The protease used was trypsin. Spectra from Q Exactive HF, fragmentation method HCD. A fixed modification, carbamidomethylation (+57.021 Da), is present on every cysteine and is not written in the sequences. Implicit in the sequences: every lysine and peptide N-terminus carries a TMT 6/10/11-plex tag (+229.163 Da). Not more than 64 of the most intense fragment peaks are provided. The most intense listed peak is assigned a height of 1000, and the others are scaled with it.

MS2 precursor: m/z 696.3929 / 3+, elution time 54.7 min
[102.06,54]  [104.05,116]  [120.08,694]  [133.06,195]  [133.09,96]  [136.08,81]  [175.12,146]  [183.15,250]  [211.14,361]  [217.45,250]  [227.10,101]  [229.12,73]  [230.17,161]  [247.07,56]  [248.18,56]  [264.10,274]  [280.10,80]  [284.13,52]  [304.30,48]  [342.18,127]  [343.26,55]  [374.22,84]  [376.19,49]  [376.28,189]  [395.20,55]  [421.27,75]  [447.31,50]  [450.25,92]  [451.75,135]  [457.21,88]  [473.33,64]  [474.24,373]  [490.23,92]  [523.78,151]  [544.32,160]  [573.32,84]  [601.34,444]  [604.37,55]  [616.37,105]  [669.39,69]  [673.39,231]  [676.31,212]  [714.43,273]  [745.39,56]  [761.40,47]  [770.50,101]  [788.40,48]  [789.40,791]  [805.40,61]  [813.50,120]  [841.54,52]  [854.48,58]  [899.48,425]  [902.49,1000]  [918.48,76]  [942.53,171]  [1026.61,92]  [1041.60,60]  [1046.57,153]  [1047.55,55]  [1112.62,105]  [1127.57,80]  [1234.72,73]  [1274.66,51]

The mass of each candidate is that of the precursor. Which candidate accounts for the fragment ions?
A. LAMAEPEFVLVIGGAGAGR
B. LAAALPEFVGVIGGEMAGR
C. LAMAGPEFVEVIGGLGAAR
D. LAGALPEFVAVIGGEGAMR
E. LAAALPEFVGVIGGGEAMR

Choose C, LAMAGPEFVEVIGGLGAAR.

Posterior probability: 99%
Fragment annotation:
175.12	y1
374.22	y4
544.32	y6
601.34	y7
714.43	y8
813.50	y9
942.53	y10
1041.60	y11
343.26	b1
616.37	b4
673.39	b5
899.48	b7
1046.57	b8
1274.66	b10
284.13	internal GPE
376.19	internal EFV
102.06	E immonium
104.05	M immonium
120.08	F immonium
230.17	tag ion